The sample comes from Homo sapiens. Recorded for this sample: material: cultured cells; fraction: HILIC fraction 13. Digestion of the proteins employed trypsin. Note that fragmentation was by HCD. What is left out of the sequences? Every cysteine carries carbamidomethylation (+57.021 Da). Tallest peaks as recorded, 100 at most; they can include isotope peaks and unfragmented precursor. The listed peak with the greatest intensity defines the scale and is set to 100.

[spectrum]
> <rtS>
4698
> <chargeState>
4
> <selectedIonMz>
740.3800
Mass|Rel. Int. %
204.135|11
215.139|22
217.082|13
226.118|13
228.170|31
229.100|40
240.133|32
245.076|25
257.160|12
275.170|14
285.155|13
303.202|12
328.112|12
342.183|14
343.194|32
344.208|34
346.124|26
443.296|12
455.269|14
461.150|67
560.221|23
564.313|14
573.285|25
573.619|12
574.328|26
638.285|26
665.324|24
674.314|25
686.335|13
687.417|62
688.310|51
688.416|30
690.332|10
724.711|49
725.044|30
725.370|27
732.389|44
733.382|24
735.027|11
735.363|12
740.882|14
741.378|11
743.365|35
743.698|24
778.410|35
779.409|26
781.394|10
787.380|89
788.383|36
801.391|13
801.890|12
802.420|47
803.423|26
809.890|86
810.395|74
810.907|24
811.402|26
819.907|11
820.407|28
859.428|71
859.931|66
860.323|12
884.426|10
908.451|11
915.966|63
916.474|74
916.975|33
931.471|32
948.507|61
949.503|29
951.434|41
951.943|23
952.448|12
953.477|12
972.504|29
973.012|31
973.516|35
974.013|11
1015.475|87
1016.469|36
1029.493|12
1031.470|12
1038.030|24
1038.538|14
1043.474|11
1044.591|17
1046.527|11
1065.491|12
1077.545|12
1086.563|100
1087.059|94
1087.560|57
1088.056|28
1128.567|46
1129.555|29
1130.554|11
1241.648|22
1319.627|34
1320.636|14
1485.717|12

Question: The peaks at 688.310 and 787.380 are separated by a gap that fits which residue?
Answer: With a residue mass of 99.068, valine (V) matches the gap of 99.070.

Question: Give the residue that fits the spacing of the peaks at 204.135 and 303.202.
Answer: The gap amounts to 99.067; the matching residue is valine (V) at residue mass 99.068.

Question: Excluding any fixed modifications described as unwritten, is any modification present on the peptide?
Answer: No.

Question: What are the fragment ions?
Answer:
204.135 → y2 +GK
303.202 → y3 +V
687.417 → y6 +ERV
344.208 → y6++
931.471 → y8 +ED
1319.627 → y11 +CDL
781.394 → y13++ +NK
809.890 → y14++ +G
859.428 → y15++ +V
915.966 → y16++ +L
972.504 → y17++ +I
1038.030 → y18++ +M
1086.563 → y19++ +P
724.711 → y19+++
228.170 → b2 +VK
343.194 → b3 +D
573.285 → b5 +TE
688.310 → b6 +D
787.380 → b7 +V
884.426 → b8 +P
1015.475 → b9 +M
1128.567 → b10 +I
1241.648 → b11 +L
801.391 → y14-NH3++
1077.545 → y19-H2O++
217.082 → int(DT)
229.100 → int(PM)
245.076 → int(ED)
328.112 → int(DTE-H2O)
342.183 → int(PMI)
346.124 → int(DTE)
455.269 → int(PMIL)
461.150 → int(DTED)
688.416 → y6 isotope
725.044 → y19+++ isotope
788.383 → b7 isotope
801.890 → y14-NH3++ isotope
810.395 → y14++ isotope
859.931 → y15++ isotope
916.474 → y16++ isotope
916.975 → y16++ 2nd isotope
973.012 → y17++ isotope
973.516 → y17++ 2nd isotope
974.013 → y17++ 3rd isotope
1038.538 → y18++ isotope
1087.059 → y19++ isotope
1087.560 → y19++ 2nd isotope
1088.056 → y19++ 3rd isotope
1320.636 → y11 isotope

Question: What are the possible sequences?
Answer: VKDTEDVPMILVGNKCDLEDERVVGK (firm)